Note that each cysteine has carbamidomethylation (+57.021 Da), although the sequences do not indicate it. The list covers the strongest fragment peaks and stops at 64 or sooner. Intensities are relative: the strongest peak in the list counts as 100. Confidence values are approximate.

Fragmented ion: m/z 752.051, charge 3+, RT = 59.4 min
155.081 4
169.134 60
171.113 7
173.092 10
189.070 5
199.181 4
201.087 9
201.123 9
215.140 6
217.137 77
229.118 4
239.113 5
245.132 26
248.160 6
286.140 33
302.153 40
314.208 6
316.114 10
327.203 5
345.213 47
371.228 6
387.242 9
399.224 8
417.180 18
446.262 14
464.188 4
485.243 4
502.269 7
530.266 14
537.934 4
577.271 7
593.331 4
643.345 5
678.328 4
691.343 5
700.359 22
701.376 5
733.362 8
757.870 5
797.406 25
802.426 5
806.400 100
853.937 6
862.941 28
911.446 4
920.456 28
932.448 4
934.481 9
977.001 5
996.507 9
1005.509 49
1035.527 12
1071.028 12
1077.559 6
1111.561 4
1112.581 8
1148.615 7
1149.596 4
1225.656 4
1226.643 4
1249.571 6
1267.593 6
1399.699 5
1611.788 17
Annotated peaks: y2 248.160, y3 345.213, y4 446.262, y5 593.331, y8 934.481, y9 1035.527, y10 1148.615, y13 1399.699, y13^2 700.359, y15 1611.788, y15^2 806.400, y16^2 862.941, y17^2 920.456, y18^2 977.001, y19^2 1005.509, y20^2 1071.028, b2 245.132, b3 302.153, b5 530.266, b6 643.345, b15^2 757.870, y3-H2O 327.203, y16-H2O^2 853.937, y17-H2O^2 911.446, y19-H2O^2 996.507, a2 217.137, a5 502.269, int GL 171.113, int MG 189.070, int LD-CO 201.123, int LT 215.140, int LD 229.118, int TH 239.113, int GLD 286.140, int GLDL 399.224, int MGLD 417.180, int PDGGH 464.188, int PDGGHL 577.271
Proposed peptide: IMGLDLPDGGHLTHGFFTPTK (confidence 99%)
Molecular formula: C103H156N26O29S | Theoretical neutral mass: 2253.1252 Da | Intensity explained: 75% | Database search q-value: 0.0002 | From protein: Serine hydroxymethyltransferase (PSYICH_LOCUS1901, A0A9P0CFD9) | Location: 158-178 | Measured neutral mass: 2253.131 Da | Order not fixed by the main ion series: P7-D8, G9-H11, H14-G15, T20-K21

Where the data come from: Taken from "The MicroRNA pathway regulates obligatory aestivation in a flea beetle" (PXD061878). The sample material stems from Psylliodes chrysocephalus. The sample: material: whole body, adult females (pool of 4). Proteins were subjected to digestion with trypsin. MS instrument: Q Exactive | fragmentation: HCD.